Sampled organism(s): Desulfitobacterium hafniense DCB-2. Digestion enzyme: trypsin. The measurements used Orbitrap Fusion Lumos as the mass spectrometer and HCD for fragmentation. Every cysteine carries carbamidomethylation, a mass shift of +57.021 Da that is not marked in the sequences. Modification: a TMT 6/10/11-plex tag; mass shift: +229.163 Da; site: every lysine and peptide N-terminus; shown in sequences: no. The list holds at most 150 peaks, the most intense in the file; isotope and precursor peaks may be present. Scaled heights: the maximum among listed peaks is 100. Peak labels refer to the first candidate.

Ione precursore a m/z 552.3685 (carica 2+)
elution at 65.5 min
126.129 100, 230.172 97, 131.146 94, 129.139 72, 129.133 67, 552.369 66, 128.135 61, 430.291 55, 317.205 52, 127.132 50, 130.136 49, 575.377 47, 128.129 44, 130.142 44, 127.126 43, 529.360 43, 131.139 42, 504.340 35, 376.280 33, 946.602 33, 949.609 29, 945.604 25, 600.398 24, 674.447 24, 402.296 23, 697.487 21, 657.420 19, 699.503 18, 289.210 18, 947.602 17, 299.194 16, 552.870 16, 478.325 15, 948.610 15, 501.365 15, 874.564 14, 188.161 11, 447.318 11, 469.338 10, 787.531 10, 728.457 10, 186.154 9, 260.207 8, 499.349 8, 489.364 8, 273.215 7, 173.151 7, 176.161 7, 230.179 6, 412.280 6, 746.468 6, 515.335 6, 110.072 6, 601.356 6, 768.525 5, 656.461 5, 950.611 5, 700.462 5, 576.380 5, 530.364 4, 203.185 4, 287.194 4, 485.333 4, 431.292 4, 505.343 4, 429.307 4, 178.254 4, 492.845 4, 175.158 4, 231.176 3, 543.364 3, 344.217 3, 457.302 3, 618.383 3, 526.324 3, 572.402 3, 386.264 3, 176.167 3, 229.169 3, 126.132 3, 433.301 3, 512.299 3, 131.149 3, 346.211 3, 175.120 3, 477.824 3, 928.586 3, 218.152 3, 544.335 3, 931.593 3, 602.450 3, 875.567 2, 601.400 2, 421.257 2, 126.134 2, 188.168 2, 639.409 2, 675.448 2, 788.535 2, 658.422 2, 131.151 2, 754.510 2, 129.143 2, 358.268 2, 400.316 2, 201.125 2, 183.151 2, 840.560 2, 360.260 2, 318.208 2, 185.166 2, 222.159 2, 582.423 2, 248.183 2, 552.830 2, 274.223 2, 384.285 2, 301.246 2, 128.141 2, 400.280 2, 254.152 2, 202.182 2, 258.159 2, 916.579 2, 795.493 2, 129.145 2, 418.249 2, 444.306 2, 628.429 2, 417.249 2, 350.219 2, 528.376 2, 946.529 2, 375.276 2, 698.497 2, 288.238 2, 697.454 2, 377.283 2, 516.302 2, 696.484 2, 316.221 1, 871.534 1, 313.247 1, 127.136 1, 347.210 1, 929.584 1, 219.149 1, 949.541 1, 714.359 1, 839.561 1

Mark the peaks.
126.129: reporter, 126.132: reporter, 126.134: reporter, 127.126: reporter, 127.132: reporter, 127.136: reporter, 128.129: reporter, 128.135: reporter, 128.141: reporter, 129.133: reporter, 129.139: reporter, 129.143: reporter, 129.145: reporter, 130.136: reporter, 130.142: reporter, 131.139: reporter, 131.146: reporter, 131.149: reporter, 131.151: reporter, 230.172: tag ion, 231.176: tag ion M+1, 289.210: a1, 317.205: b1, 318.208: b1 M+1, 358.268: y1-H2O, 376.280: y1, 377.283: y1 M+1, 402.296: a2, 412.280: b2-H2O, 429.307: y2-H2O, 430.291: b2, 431.292: b2 M+1, 447.318: y2, 501.365: a3, 504.340: y3, 505.343: y3 M+1, 529.360: b3, 530.364: b3 M+1, 543.364: precursor-H2O^2+, 552.369: precursor^2+, 552.870: precursor^2+ M+1, 572.402: a4, 575.377: y4, 576.380: y4 M+1, 600.398: b4, 601.400: b4 M+1, 639.409: b5-H2O, 657.420: b5, 658.422: b5 M+1, 674.447: y5, 675.448: y5 M+1, 700.462: a6, 728.457: b6, 787.531: y6, 788.535: y6 M+1

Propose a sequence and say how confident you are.
#1 SLVAGAK (secure, 99%)